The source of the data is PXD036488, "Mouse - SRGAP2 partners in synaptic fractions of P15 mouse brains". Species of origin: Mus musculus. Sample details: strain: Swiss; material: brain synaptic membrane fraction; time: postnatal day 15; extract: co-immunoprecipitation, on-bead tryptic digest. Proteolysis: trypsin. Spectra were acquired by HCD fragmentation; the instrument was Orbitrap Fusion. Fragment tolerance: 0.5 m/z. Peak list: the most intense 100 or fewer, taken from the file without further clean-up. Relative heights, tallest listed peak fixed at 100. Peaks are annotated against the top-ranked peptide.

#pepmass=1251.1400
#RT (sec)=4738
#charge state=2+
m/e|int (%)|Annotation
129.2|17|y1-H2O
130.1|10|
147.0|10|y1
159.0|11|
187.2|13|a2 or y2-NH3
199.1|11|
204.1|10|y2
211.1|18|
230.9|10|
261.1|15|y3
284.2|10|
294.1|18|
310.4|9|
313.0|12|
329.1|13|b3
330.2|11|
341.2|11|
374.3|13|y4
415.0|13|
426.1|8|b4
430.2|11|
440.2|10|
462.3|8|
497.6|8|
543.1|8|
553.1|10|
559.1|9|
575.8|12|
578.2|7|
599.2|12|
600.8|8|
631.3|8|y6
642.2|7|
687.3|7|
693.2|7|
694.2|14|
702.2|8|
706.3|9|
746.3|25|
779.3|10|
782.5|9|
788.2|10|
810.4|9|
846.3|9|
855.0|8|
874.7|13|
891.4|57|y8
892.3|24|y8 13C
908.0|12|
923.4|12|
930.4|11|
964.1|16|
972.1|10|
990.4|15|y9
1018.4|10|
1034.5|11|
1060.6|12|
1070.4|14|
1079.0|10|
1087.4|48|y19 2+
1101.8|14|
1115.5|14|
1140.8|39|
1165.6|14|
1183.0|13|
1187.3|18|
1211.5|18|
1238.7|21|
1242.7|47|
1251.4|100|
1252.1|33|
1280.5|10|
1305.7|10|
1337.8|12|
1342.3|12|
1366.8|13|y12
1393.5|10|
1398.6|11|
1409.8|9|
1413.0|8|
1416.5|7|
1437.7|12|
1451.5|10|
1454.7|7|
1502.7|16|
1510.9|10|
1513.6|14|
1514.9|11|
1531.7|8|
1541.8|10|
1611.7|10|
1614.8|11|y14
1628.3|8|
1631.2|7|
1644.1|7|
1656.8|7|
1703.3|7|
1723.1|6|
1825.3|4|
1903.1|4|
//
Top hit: TLNPAFNETFTFKVPYQELGGK
Confidence: almost certain, 99%
PTMs: none | Chemical formula: C117H173N27O34 | Share of listed intensity explained: 20% | Cleavages seen: 11 of 21 | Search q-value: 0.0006 | Order taken from the database: T1-N3, A5-E8, T9-F10, T11-K13, P15-Y16, Q17-E18